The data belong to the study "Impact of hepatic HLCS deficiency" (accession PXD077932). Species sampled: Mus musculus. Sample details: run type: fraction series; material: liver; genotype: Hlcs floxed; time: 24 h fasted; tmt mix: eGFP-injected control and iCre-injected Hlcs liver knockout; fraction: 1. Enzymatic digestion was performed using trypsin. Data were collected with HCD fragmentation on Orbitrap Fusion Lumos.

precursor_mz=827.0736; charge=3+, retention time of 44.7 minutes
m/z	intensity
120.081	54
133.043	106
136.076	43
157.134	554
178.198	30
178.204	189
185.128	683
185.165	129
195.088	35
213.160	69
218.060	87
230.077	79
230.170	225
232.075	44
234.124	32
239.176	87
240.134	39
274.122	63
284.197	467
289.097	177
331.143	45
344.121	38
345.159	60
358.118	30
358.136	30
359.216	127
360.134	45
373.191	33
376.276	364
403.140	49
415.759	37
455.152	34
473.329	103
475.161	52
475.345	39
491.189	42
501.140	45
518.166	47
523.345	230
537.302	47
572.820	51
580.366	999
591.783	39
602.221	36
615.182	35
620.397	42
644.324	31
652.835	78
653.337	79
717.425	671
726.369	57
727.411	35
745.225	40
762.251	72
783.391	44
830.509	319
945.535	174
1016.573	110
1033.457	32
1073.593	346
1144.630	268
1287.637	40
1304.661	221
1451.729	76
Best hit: AIVIC[+57.0215]GANDNFC[+57.0215]AGADIHGFK[+229.1629], 99%
Mods: carbamidomethylation on C5, carbamidomethylation on C12 and a TMT 6/10/11-plex tag on K21
Elemental formula: C105[13C]4H168N29[15N]O32S2
Monoisotopic mass: 2478.1987 Da
Protein: Peroxisomal bifunctional enzyme (Ehhadh, Q9DBM2)
Residues the ladder does not order: A1-I2, I4-D9
Labelled peaks:
120.081	54	F immonium
133.043	106	C(cam) immonium
136.076	43	none
157.134	554	a2
178.198	30	none
178.204	189	none
185.128	683	b2
185.165	129	IV-CO internal
195.088	35	HG internal
213.160	69	IV internal
218.060	87	C[+57.0215]G internal
230.077	79	ND internal
230.170	225	intact tag
232.075	44	C[+57.0215]A internal
234.124	32	none
239.176	87	none
240.134	39	none
274.122	63	IC[+57.0215] internal
284.197	467	b3
289.097	177	C[+57.0215]GA internal
331.143	45	IC[+57.0215]G internal
344.121	38	NDN internal
345.159	60	none
358.118	30	none
358.136	30	GAND internal
359.216	127	y4++
360.134	45	C[+57.0215]AGA internal
373.191	33	VIC[+57.0215] internal
376.276	364	y1
403.140	49	C[+57.0215]GAN internal
415.759	37	y5++
455.152	34	none
473.329	103	none
475.161	52	none
475.345	39	none
491.189	42	NDNF internal
501.140	45	none
518.166	47	none
523.345	230	y2
537.302	47	y8++
572.820	51	y9++
580.366	999	y3
591.783	39	none
602.221	36	none
615.182	35	none
620.397	42	none
644.324	31	y10-NH3++
652.835	78	y10++
653.337	79	y10++ 13C
717.425	671	y4
726.369	57	y11++
727.411	35	none
745.225	40	none
762.251	72	none
783.391	44	y12++
830.509	319	y5
945.535	174	y6
1016.573	110	y7
1033.457	32	y17-NH3++
1073.593	346	y8
1144.630	268	y9
1287.637	40	y10-NH3
1304.661	221	y10
1451.729	76	y11